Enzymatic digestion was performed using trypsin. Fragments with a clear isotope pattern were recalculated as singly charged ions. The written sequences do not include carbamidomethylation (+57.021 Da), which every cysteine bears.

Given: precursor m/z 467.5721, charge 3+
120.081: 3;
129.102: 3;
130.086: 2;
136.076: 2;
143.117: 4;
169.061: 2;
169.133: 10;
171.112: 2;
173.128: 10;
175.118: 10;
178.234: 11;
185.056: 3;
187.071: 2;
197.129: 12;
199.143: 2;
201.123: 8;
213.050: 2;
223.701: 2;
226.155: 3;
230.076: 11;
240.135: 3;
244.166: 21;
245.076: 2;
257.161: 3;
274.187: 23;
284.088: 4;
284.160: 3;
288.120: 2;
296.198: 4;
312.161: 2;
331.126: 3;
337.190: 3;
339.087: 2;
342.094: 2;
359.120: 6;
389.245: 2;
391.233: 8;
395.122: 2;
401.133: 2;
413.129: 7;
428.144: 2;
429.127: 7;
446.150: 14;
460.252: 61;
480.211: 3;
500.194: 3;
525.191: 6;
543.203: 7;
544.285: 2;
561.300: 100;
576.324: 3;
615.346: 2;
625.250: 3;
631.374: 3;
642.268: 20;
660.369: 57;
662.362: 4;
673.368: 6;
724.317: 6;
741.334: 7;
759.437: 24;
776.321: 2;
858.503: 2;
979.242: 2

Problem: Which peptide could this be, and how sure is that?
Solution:
1. DNESPVVVTGEVR	99%

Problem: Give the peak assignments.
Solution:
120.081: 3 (?);
129.102: 3 (?);
130.086: 2 (?);
136.076: 2 (?);
143.117: 4 (?);
169.061: 2 (int(GE-H2O));
169.133: 10 (int(PV-CO));
171.112: 2 (?);
173.128: 10 (int(VT-CO));
175.118: 10 (y1);
178.234: 11 (?);
185.056: 3 (?);
187.071: 2 (int(GE));
197.129: 12 (int(PV));
199.143: 2 (int(VV));
201.123: 8 (int(VT));
213.050: 2 (b2-NH3);
223.701: 2 (?);
226.155: 3 (?);
230.076: 11 (b2);
240.135: 3 (?);
244.166: 21 (?);
245.076: 2 (?);
257.161: 3 (y2-NH3);
274.187: 23 (y2);
284.088: 4 (?);
284.160: 3 (int(SPV));
288.120: 2 (int(TGE));
296.198: 4 (int(PVV));
312.161: 2 (?);
331.126: 3 (a3);
337.190: 3 (?);
339.087: 2 (?);
342.094: 2 (b3-NH3);
359.120: 6 (b3);
389.245: 2 (?);
391.233: 8 (?);
395.122: 2 (?);
401.133: 2 (?);
413.129: 7 (?);
428.144: 2 (b4-H2O);
429.127: 7 (b4-NH3);
446.150: 14 (b4);
460.252: 61 (y4);
480.211: 3 (?);
500.194: 3 (?);
525.191: 6 (b5-H2O);
543.203: 7 (b5);
544.285: 2 (?);
561.300: 100 (y5);
576.324: 3 (?);
615.346: 2 (?);
625.250: 3 (b6-NH3);
631.374: 3 (?);
642.268: 20 (b6);
660.369: 57 (y6);
662.362: 4 (?);
673.368: 6 (?);
724.317: 6 (b7-NH3);
741.334: 7 (b7);
759.437: 24 (y7);
776.321: 2 (?);
858.503: 2 (y8);
979.242: 2 (?)

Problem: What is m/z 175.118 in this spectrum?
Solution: m/z 175.118 is assigned as y1, that is, the last residue (R), charge 1+.

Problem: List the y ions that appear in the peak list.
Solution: y1, y2, y4, y5, y6, y7 and y8.